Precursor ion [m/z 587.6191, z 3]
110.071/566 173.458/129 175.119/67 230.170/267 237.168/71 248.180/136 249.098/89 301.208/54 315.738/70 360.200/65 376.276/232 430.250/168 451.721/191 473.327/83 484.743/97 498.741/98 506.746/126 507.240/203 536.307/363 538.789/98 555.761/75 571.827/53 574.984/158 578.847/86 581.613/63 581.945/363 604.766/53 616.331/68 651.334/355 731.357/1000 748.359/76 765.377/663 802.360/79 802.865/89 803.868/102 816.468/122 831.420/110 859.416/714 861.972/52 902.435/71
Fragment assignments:
376.276 y1 +K[+229.1629]
536.307 y2 +C[+57.0215]
651.334 y3 +D
765.377 y4 +N
902.435 y5 +H
451.721 y5²⁺
301.208 b1 +[+229.1629]-A
430.250 b2 +E
616.331 b3 +W
731.357 b4 +D
859.416 b5 +Q
498.741 b6²⁺ +H
555.761 b7²⁺ +N
506.746 y6-H2O²⁺
507.240 y6-NH3²⁺
604.766 b8-NH3²⁺
831.420 a5
581.613 parent-H2O³⁺
581.945 parent-NH3³⁺
110.071 imm(H)
230.170 cleaved tag
ID: [+229.1629]-AEWDQHNDC[+57.0215]K[+229.1629] (prob. 99%)
Modifications: a TMT 6/10/11-plex tag on the N-terminus, carbamidomethylation on C9 and a TMT 6/10/11-plex tag on K10 | Elemental formula: C69[13C]8H115N19[15N]2O24S | Theoretical neutral mass: 1759.8354 Da | Mass error: +0.1 ppm | Explained intensity: 77% | Cleavages seen: 9 of 9 | Order not shown by the fragments: none

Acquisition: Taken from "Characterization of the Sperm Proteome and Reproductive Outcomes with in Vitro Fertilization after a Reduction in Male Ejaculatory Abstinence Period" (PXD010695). This sample is of Homo sapiens origin. The sample: material: sperm from semen; clinical group: normal. Proteins were digested with trypsin. Acquisition details: instrument Orbitrap Fusion, fragmentation HCD.